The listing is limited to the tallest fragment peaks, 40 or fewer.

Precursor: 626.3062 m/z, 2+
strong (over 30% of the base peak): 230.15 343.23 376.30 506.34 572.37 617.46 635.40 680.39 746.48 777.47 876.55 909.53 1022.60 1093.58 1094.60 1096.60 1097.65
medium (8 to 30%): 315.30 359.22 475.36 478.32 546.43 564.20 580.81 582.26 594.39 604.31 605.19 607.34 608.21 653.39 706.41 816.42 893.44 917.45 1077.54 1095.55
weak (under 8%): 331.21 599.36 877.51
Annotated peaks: 599.36 y4, 746.48 y5, 893.44 y6, 359.22 b1, 506.34 b2, 653.39 b3, 816.42 b4, 917.45 b5, 1077.54 b6, 582.26 y4-NH3, 635.40 b3-H2O, 331.21 a1, 478.32 a2, 617.46 precursor-H2O^2
Likeliest peptide: [TMT6plex]-EFFYTC[Carbamidomethyl]R, very strong, 99%
Mods: a TMT 6/10/11-plex tag on the N-terminus and carbamidomethylation on C6 | Elemental formula: C55[13C]4H83N12[15N]O15S | Explained intensity: 32% | Bond coverage: 6 of 6 | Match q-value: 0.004 | Protein: Hedgehog-interacting protein (HHIP, Q96QV1) | Order taken from the database: none

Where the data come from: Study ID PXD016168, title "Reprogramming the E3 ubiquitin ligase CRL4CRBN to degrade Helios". The biological source of the sample is Homo sapiens. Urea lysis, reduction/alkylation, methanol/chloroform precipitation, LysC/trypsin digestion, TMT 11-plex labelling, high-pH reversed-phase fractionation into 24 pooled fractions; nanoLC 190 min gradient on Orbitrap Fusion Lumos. Conditions of this sample: run type: fraction series; strain: Jurkat; material: cells; health: T-cell acute lymphoblastic leukemia cell line; time: 4 hours; tmt channels: vehicle (DMSO) x3, ALV1 1 µM, ALV2 1 µM; fraction: 7. Protease: trypsin. The measurements used Orbitrap Fusion Lumos as the mass spectrometer and CID for fragmentation. MS2 resolution: low (0.5 m/z tolerance).